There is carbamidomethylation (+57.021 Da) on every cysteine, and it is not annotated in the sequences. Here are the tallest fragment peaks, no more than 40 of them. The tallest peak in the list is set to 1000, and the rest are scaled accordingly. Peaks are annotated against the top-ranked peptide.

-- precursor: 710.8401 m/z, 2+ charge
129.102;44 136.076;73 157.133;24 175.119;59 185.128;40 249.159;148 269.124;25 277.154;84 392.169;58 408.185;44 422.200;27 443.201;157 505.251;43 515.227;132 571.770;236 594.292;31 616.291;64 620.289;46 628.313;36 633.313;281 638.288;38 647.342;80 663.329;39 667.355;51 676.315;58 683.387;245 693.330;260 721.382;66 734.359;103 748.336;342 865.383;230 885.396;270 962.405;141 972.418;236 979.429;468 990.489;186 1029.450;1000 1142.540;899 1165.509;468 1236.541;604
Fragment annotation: 865.383 is y7, 979.429 is y8, 1165.509 is y9, 1236.541 is y10, 185.128 is b2, 962.405 is y8-NH3, 157.133 is a2, 443.201 is int AAWN
Peptide: IAAWNTERETTE - 90%
Elemental formula: C60H93N17O23; Calculated monoisotopic mass: 1419.6630 Da; Precursor error: +1.8 ppm; Bonds covered: 4 of 11; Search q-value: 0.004; Source protein: Uncharacterized protein (PPAR00522_LOCUS17165, A0A7S0VAH6); Residues whose order the peaks leave open: I1-A2, T6-E12
Another precursor seems to contribute: YLLGSHDQIGCR, charge 2, m/z 709.85; its peaks: 175.119 is y1, 277.154 is b2, 392.169 is y3, 505.251 is y4, 633.313 is y5, 748.336 is y6, 885.396 is y7, 1029.450 is y9, 1142.540 is y10

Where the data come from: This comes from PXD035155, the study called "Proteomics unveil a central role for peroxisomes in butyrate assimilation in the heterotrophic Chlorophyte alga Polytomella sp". Derived from Polytomella sp. SAG 198.80. The digestion used trypsin. Analysis was carried out on Q Exactive HF.